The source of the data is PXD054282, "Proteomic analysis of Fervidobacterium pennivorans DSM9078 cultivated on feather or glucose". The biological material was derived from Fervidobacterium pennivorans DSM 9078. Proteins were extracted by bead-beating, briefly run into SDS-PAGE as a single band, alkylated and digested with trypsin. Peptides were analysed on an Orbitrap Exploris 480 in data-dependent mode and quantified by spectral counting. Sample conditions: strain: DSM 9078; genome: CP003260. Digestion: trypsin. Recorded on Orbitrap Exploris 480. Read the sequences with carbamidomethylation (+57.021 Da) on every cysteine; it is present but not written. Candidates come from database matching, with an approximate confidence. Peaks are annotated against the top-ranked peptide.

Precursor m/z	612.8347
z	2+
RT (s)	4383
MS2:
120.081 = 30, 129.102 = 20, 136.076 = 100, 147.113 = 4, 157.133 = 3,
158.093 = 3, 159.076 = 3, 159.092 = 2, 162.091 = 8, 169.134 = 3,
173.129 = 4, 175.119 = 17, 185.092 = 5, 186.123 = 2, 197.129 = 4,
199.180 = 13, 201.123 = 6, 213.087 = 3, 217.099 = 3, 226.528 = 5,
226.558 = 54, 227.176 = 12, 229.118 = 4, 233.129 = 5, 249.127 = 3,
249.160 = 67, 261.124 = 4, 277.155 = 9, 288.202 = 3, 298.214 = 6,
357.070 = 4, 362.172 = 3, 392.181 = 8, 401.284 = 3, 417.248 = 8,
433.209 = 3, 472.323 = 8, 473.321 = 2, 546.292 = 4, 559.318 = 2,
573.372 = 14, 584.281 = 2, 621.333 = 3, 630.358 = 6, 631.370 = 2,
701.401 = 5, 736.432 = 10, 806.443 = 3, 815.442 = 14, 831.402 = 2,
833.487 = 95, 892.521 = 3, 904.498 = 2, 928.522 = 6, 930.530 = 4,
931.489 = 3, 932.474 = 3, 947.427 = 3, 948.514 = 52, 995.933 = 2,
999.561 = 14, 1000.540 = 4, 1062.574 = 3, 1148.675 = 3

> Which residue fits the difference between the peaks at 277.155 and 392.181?
Observed difference: 115.026. Matching residue: aspartate (D). Residue mass: 115.027.

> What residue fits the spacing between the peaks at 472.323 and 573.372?
The gap equals 101.049 and corresponds to threonine (T), which has a residue mass of 101.048.

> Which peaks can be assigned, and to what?
175.119 -> y1 +R, 288.202 -> y2 +I, 401.284 -> y3 +I, 472.323 -> y4 +A, 573.372 -> y5 +T, 736.432 -> y6 +Y, 833.487 -> y7 +P, 417.248 -> y7++, 948.514 -> y8 +D, 277.155 -> b2 +YI, 392.181 -> b3 +D, 158.093 -> y1-NH3, 931.489 -> y8-NH3, 249.160 -> a2, 185.092 -> internal DP-CO, 199.180 -> internal II-CO, 201.123 -> internal ID-CO, 213.087 -> internal DP, 227.176 -> internal II, 229.118 -> internal ID, 233.129 -> internal PY-CO, 261.124 -> internal PY, 298.214 -> internal AII, 362.172 -> internal PYT, 433.209 -> internal PYTA, 546.292 -> internal PYTAI, 136.076 -> imm(Y)

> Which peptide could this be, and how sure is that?
  YIDPYTAIIR: confident, 99%

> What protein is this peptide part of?
Methyl-accepting chemotaxis protein (Ferpe_0419, H9UAL6), residues 121 to 130.